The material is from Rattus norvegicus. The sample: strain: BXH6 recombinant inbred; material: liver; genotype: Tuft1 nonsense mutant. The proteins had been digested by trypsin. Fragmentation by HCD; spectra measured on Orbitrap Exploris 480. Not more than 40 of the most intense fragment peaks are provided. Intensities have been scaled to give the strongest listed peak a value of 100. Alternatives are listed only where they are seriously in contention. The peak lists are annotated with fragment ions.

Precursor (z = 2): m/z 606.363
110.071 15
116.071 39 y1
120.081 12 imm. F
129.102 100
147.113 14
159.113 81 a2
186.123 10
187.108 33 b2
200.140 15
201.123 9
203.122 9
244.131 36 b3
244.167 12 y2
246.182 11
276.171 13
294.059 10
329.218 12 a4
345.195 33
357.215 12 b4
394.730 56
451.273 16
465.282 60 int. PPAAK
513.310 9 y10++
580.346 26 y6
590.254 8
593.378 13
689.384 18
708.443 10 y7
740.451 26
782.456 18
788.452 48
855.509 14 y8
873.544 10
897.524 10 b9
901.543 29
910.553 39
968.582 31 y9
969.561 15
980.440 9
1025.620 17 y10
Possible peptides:
#1 SVGLFKPPAAKP, probability 0.99
Modifications: none
Elemental formula: C58H94N14O14
Calculated mass: 1210.7074 Da
Cleavages seen: 8 of 11
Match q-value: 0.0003
Source protein: Similar to RIKEN cDNA 2010011I20 (Predicted), isoform CRA_a (Fam210b, F7FD17)
Position in protein: 179-190
Measured neutral mass: 1210.711 Da
Residues the ladder does not order: S1-V2, P7-A9